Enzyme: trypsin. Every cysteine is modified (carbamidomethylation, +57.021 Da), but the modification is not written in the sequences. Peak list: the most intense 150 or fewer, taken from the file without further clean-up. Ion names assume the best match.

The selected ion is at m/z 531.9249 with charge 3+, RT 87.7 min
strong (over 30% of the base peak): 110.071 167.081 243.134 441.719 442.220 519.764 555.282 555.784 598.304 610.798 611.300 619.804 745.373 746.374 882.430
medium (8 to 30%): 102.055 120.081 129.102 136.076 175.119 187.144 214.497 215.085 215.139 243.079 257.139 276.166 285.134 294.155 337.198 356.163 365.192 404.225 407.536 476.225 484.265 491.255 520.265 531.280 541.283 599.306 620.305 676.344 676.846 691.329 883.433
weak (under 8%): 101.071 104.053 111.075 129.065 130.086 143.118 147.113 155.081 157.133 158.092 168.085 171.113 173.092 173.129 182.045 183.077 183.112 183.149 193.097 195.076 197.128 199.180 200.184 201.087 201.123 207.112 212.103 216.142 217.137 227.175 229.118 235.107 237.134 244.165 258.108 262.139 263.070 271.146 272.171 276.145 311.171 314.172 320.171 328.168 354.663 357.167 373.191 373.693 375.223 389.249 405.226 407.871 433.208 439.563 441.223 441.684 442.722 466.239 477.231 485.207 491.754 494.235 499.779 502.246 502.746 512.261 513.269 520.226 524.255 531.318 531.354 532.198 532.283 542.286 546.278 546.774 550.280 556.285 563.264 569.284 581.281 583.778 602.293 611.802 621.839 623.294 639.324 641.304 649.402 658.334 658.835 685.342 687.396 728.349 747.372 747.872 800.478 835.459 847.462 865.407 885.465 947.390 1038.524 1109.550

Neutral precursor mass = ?
Subtract 1.00728 from the m/z and multiply the result by 3: 1592.753 Da.

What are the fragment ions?
y1 +R (175.119); y2 +T (276.166); y3 +Q (404.225); y4 +H (541.283); y4^2 (271.146); y5 +G (598.304); y6 +F (745.373); y6^2 (373.191); y7 +H (882.430); y7^2 (441.719); y8^2 +V (491.255); y9 +G (1038.524); y9^2 (519.764); y10 +A (1109.550); y10^2 (555.282); y11^2 +E (619.804); y12^2 +L (676.344); b2 +[Gln->pyro-Glu]-QM (243.079); b3 +L (356.163); b4 +E (485.207); y1-17 (158.092); y4-17 (524.255); y4-18^2 (262.139); y5-17 (581.281); y6-17 (728.349); y7-17 (865.407); y7-17^2 (433.208); y10-18^2 (546.278); y11-18^2 (610.798); a2 (215.085); a3 (328.168); internal AG (129.065); internal EA-28 (173.092); internal EA-18 (183.077); internal EA (201.087); internal LE-28 (215.139); internal VH (237.134); internal LE (243.134); internal HF-28 (257.139); internal EAG (258.108); internal HF (285.134); internal GVH (294.155); internal LEA (314.172); internal AGVH (365.192); internal GVHF (441.223); imm. Q (101.071); imm. E (102.055); imm. M (104.053); imm. H (110.071); imm. F (120.081); imm. H 13C (111.075); internal LE-28 13C (216.142); b3 13C (357.167); y6^2 13C (373.693); y3 13C (405.226); y7^2 13C (442.220); y7^2 13C2 (442.722); y8^2 13C (491.754); y9^2 13C (520.265); y4 13C (542.286); y10^2 13C (555.784); y10^2 13C2 (556.285); y5 13C (599.306); y11-18^2 13C (611.300); y11-18^2 13C2 (611.802); y11^2 13C (620.305); y12^2 13C (676.846); y6 13C (746.374); y6 13C2 (747.372); y7 13C (883.433)

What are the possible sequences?
[Gln->pyro-Glu]-QMLEAGVHFGHQTR
Conf.: 99%

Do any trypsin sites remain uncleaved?
Count: 0.

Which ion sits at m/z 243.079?
m/z 243.079 is b2: the first 2 residues (QM), charge 1+.

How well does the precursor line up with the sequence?
Theory gives m/z 531.9245; the error is then +0.7 ppm.